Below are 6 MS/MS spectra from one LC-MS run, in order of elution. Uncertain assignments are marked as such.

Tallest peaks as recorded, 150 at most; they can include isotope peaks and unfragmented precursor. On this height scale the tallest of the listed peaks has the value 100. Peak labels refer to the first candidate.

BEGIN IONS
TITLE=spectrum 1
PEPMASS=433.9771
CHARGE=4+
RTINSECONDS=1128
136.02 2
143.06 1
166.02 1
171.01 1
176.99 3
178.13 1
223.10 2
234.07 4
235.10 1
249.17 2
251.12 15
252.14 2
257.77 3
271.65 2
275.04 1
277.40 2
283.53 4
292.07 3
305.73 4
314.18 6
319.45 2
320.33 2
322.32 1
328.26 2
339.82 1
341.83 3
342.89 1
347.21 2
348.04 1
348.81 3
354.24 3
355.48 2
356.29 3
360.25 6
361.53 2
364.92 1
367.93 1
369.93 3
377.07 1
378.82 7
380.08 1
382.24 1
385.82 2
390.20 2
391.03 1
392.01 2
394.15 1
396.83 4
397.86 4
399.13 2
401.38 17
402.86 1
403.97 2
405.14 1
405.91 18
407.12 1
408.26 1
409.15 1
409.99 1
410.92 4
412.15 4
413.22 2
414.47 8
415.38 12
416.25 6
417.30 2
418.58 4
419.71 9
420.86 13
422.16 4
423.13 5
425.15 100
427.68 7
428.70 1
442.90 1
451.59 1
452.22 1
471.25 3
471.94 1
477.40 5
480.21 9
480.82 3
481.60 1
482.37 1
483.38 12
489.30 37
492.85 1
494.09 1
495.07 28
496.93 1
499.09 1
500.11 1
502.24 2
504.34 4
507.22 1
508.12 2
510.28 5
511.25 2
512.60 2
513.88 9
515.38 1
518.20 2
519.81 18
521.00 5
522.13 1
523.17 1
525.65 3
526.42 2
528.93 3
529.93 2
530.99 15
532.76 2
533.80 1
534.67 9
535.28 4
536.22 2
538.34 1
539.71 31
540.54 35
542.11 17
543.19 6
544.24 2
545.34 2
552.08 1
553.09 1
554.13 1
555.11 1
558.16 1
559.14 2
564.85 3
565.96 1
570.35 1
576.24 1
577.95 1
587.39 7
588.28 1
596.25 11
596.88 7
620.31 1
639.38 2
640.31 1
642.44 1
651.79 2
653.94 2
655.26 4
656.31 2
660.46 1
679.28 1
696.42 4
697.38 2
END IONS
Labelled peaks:
mz,ion
314.18,y3+ +HTG
425.15,y7++
489.30,y8++ +E
539.71,y9++ +T
596.25,y10++ +L
495.07,y12+++ +YQ
251.12,b2+ +LH
414.47,b3+ +Y
519.81,b12+++
530.99,y9-H2O++
Match: LHYQLTEHQRIHTG
Assignment confidence: confident

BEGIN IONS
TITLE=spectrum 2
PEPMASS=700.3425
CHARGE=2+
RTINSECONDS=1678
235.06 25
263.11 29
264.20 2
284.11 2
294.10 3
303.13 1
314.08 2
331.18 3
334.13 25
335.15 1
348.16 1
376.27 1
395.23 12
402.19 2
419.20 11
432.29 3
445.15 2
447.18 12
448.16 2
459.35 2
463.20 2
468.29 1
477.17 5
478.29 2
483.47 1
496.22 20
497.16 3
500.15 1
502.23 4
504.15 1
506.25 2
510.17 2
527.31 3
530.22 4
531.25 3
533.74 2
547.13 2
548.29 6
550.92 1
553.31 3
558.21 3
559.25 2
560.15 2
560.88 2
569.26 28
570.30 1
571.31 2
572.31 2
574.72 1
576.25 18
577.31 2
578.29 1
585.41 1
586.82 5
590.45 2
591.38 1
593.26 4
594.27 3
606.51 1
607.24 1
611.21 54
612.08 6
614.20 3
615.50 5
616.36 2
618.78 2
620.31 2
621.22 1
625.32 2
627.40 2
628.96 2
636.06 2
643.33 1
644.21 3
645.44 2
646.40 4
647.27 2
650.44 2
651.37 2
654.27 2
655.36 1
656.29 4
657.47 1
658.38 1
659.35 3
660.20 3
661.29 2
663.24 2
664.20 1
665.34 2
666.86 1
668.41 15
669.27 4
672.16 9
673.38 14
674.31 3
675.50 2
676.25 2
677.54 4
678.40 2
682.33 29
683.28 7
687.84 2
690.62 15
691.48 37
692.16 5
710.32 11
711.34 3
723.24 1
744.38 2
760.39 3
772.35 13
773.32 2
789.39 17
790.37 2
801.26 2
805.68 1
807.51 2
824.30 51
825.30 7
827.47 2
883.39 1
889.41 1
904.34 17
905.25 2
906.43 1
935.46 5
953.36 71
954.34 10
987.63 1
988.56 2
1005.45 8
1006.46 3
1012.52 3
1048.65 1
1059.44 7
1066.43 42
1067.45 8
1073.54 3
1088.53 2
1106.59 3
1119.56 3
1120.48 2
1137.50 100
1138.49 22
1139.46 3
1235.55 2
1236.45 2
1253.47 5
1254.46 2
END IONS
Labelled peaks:
mz,ion
294.10,y2+ +M[+15.9949]K
395.23,y3+ +T
496.22,y4+ +T
611.21,y5+ +D
710.32,y6+ +V
824.30,y7+ +N
953.36,y8+ +E
477.17,y8++
1066.43,y9+ +L
533.74,y9++
1137.50,y10+ +A
569.26,y10++
263.11,b2+ +YV
334.13,b3+ +A
447.18,b4+ +L
576.25,b5+ +E
789.39,b7+ +NV
904.34,b8+ +D
1005.45,b9+ +T
1106.59,b10+ +T
1253.47,b11+ +M[+15.9949]
593.26,y5-H2O+
935.46,y8-H2O+
1119.56,y10-H2O+
558.21,b5-H2O+
772.35,b7-NH3+
235.06,a2+
419.20,a4+
548.29,a5+
691.48,parent-H2O++
448.16,b4+ iso1
497.16,y4+ iso1
577.31,b5+ iso1
612.08,y5+ iso1
711.34,y6+ iso1
773.32,b7-NH3+ iso1
790.37,b7+ iso1
825.30,y7+ iso1
905.25,b8+ iso1
954.34,y8+ iso1
1006.46,b9+ iso1
1067.45,y9+ iso1
1138.49,y10+ iso1
1254.46,b11+ iso1
Match: YVALENVDTTM[+15.9949]K
Assignment confidence: confident

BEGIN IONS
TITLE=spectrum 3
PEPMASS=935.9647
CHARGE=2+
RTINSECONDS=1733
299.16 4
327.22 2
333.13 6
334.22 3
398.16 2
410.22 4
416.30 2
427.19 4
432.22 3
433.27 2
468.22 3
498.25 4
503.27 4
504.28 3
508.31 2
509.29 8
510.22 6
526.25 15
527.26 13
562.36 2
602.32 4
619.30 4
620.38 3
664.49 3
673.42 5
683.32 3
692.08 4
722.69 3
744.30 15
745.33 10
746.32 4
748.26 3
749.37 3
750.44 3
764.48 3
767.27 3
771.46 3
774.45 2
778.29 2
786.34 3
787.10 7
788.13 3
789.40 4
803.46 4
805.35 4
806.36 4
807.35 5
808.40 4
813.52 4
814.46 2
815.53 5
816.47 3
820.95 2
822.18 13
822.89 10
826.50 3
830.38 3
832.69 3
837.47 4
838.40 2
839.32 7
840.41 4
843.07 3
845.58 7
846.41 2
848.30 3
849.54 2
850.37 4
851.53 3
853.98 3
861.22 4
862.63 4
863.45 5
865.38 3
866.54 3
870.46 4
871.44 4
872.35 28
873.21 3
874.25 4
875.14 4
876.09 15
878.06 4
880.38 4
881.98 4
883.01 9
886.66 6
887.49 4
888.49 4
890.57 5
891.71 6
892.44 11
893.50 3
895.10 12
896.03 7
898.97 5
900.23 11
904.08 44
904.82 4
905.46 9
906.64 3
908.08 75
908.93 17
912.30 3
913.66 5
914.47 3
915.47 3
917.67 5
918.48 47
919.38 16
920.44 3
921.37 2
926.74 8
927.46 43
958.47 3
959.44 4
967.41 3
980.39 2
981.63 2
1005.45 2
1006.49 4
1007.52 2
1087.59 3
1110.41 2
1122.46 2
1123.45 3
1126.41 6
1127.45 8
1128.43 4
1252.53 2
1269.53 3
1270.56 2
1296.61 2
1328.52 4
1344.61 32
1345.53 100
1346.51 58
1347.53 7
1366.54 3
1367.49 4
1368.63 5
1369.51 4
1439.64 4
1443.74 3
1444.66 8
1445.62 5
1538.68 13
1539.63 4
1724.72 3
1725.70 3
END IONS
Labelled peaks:
mz,ion
333.13,y2+ +WK
432.22,y3+ +V
744.30,y6+ +PNT
1005.45,y8+ +TC[+57.0215]
1345.53,y11+ +PN[+0.9840]Q
1444.66,y12+ +V
822.18,y14++ +AQ
299.16,b3+ +VQA
427.19,b4+ +Q
526.25,b5+ +V
967.41,b9+
1127.45,b10+ +C[+57.0215]
1439.64,b13+ +PNT
1538.68,b14+ +V
1724.72,b15+ +W
1328.52,y11-NH3+
410.22,b4-NH3+
508.31,b5-H2O+
509.29,b5-NH3+
1110.41,b10-NH3+
498.25,a5+
926.74,parent-H2O++
745.33,y6+ iso1
1128.43,b10+ iso1
1346.51,y11+ iso1
1445.62,y12+ iso1
1539.63,b14+ iso1
1725.70,b15+ iso1
Match: VQAQVPN[+0.9840]QTC[+57.0215]PNTVWK
Assignment confidence: tentative
Other contenders: VQAQVPNQ[+0.9840]TC[+57.0215]PNTVWK (doubtful); VQAQVPNQTC[+57.0215]PN[+0.9840]TVWK (doubtful)

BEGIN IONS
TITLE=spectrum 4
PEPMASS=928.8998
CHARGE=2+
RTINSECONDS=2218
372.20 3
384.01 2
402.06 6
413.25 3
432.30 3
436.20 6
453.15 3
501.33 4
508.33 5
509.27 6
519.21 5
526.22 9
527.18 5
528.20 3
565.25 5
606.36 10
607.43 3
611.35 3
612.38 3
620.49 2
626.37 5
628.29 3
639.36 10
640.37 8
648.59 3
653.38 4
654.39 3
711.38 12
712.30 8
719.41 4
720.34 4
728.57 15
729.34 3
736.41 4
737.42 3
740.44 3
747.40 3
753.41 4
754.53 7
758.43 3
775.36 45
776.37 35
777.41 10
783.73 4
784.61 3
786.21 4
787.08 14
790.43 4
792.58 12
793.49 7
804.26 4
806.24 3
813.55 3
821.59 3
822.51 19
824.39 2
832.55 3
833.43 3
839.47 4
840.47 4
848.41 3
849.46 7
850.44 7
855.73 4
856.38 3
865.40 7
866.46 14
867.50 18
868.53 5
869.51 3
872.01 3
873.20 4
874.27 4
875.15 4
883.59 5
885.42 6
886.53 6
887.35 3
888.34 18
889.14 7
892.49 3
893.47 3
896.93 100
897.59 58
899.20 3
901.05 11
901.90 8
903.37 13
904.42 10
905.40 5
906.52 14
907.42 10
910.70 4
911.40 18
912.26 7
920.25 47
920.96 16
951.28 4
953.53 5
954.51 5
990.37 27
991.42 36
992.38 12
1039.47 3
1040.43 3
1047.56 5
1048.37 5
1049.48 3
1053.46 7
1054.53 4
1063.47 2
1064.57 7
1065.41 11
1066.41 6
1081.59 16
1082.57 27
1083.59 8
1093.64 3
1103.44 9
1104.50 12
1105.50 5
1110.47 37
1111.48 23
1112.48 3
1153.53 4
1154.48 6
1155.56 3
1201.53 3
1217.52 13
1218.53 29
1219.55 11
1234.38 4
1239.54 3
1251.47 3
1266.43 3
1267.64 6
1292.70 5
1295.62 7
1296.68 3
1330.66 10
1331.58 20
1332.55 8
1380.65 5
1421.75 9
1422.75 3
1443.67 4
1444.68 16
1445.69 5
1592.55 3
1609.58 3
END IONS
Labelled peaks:
mz,ion
432.30,y4+
519.21,y5+ +S
606.36,y6+ +S
792.58,y7+ +W
906.52,y8+ +N
1053.46,y9+ +F
1110.47,y10+ +G
1295.62,y12+ +GK
728.57,y13++ +C[+57.0215]
402.06,b3+ +C[+39.9949]EE
804.26,b7+
951.28,b8+ +F
1065.41,b9+ +N
1251.47,b10+ +W
1609.58,b14+
501.33,y5-H2O+
775.36,y7-NH3+
639.36,y12-H2O++
384.01,b3-H2O+
786.21,b7-H2O+
787.08,b7-NH3+
1234.38,b10-NH3+
920.25,parent-H2O++
607.43,y6+ iso1
793.49,y7+ iso1
907.42,y8+ iso1
1054.53,y9+ iso1
1066.41,b9+ iso1
1111.48,y10+ iso1
1296.68,y12+ iso1
Match: C[+39.9949]EEC[+57.0215]GKGFNWSSALTK
Assignment confidence: leaning

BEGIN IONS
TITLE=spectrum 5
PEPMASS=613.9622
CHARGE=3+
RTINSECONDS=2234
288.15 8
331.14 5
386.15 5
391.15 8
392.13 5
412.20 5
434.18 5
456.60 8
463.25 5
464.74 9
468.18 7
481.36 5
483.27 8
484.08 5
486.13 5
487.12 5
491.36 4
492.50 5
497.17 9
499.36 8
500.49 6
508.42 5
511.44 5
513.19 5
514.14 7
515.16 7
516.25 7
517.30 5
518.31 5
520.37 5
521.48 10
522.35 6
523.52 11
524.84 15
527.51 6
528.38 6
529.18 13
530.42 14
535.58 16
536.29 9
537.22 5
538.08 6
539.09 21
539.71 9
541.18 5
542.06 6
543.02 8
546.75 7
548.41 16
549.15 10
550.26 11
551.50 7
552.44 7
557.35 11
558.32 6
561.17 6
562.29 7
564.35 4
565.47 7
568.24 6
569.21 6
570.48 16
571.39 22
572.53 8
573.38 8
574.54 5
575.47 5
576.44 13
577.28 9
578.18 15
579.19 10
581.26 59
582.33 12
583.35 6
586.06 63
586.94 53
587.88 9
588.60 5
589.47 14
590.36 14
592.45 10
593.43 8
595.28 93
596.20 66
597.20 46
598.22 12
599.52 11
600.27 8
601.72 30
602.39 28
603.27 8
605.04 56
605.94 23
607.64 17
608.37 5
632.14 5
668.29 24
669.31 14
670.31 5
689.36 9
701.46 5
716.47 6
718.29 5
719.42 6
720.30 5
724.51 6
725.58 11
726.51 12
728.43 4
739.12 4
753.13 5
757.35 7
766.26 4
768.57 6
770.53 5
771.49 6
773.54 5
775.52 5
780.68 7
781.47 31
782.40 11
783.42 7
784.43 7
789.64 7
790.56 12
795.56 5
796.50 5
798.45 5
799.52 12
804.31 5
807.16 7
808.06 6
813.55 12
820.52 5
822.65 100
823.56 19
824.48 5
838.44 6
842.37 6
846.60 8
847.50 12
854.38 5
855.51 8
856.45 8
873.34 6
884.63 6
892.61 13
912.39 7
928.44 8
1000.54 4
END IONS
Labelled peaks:
mz,ion
434.18,y4+
668.29,y6+ +AY
391.15,y7++ +L
928.44,y8+ +F
464.74,y8++
529.18,y9++ +E
912.39,b7+
530.42,b8++ +F
288.15,y3-NH3+
781.47,y7+ or y13++
669.31,y6+ iso1
Match: FMARNYEFLAYEASK
Assignment confidence: confident

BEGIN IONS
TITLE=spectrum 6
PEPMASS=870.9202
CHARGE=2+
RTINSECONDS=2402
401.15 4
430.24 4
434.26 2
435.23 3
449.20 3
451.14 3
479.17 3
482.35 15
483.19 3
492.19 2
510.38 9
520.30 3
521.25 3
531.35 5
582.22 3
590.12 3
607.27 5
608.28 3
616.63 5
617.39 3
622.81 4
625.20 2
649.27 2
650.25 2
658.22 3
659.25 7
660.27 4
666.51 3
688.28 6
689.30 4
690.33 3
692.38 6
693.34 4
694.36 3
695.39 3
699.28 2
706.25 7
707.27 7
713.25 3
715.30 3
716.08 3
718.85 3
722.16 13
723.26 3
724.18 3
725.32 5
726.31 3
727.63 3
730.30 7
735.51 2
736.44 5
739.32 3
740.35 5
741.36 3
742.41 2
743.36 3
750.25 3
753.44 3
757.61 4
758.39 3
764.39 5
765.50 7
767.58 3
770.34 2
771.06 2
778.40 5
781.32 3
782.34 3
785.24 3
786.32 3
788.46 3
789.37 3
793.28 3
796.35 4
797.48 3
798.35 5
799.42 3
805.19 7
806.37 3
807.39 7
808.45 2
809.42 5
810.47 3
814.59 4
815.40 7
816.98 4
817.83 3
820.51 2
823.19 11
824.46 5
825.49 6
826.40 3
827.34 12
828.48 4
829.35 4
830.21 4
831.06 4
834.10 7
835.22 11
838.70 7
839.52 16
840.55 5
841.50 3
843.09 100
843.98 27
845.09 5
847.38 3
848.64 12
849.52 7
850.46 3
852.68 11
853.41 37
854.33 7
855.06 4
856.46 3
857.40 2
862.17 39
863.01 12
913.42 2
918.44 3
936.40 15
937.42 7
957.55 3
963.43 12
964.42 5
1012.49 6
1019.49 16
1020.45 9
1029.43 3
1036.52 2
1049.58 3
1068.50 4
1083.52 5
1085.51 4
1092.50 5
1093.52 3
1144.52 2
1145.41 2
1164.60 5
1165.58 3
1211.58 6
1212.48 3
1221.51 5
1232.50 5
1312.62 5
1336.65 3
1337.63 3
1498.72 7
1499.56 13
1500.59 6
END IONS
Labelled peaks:
mz,ion
823.19,y7+
936.40,y8+ +L
1092.50,y10+ +GV
1221.51,y11+ +E
649.27,b5+
706.25,b6+ +G
862.17,parent-H2O++
937.42,y8+ iso1
1093.52,y10+ iso1
Match: QYLDEGVLMDDTTLK
Assignment confidence: leaning

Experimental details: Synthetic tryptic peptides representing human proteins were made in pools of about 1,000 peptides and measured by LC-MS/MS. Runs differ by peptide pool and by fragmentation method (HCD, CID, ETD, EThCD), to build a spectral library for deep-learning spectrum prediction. The sample: run type: standard; material: synthetic tryptic peptide pool. Instrument: Orbitrap Fusion ETD, CID. Fragment m/z values are accurate only to about 0.5. No biological sample was used; the peptides were synthesised.